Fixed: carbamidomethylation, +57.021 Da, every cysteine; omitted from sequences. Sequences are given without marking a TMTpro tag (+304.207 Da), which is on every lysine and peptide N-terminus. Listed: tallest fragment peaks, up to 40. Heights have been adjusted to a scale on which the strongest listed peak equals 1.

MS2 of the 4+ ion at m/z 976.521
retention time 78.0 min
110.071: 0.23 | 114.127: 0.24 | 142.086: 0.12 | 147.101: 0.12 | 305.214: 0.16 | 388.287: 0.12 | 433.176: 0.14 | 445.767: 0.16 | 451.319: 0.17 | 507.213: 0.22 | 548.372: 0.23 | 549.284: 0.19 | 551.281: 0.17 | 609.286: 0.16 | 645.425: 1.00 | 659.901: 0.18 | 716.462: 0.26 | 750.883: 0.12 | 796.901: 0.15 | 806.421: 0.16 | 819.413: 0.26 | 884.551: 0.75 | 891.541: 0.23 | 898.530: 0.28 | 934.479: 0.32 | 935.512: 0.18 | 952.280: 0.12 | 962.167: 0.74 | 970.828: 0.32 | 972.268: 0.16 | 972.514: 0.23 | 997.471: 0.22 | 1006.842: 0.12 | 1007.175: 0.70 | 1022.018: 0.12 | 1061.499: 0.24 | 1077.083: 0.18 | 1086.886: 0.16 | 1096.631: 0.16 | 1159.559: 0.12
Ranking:
#1 EDGSLQGPIGNQHIY[+79.9663]QPVGKPDPAAPPK (0.99)
PTMs: phosphorylation on Y15; Formula: C153[13C]21H276N39[15N]6O53P; Calculated monoisotopic mass: 3902.0549 Da; Bonds covered: 14 of 27; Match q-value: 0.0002; Protein: Focal adhesion kinase 1 (PTK2, Q05397); Position in protein: 847-874; Species: Homo sapiens; Order not shown by the fragments: E1-D2, G3-L5, G7-H13, P17-V18, G19-K20, P21-D22, P23-A24
Fragment matches:
110.071: 0.23 = immonium H | 114.127: 0.24 = ? | 142.086: 0.12 = ? | 147.101: 0.12 = ? | 305.214: 0.16 = whole tag | 388.287: 0.12 = ? | 433.176: 0.14 = ? | 445.767: 0.16 = ? | 451.319: 0.17 = y1 | 507.213: 0.22 = ? | 548.372: 0.23 = y2 | 549.284: 0.19 = b2 | 551.281: 0.17 = ? | 609.286: 0.16 = ? | 645.425: 1.00 = y3 | 659.901: 0.18 = ? | 716.462: 0.26 = y4 | 750.883: 0.12 = ? | 796.901: 0.15 = ? | 806.421: 0.16 = b5 | 819.413: 0.26 = b13^2+ | 884.551: 0.75 = y6 | 891.541: 0.23 = y12^2+ | 898.530: 0.28 = internal PVGKPD | 934.479: 0.32 = b6 | 935.512: 0.18 = ? | 952.280: 0.12 = ? | 962.167: 0.74 = ? | 970.828: 0.32 = ? | 972.268: 0.16 = prec-NH3^4+ | 972.514: 0.23 = prec-NH3^4+ iso1 | 997.471: 0.22 = b15^2+ | 1006.842: 0.12 = ? | 1007.175: 0.70 = b22^3+ | 1022.018: 0.12 = ? | 1061.499: 0.24 = b16^2+ | 1077.083: 0.18 = y14^2+ | 1086.886: 0.16 = b25^3+ | 1096.631: 0.16 = y8 | 1159.559: 0.12 = b18^2+

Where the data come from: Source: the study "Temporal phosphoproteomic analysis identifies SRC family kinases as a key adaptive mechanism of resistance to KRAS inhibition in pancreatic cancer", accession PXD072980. The sample is from Homo sapiens. Sample details: material: pancreatic cancer cells. Proteins were proteolysed with trypsin. Acquisition: HCD on Orbitrap Exploris 480.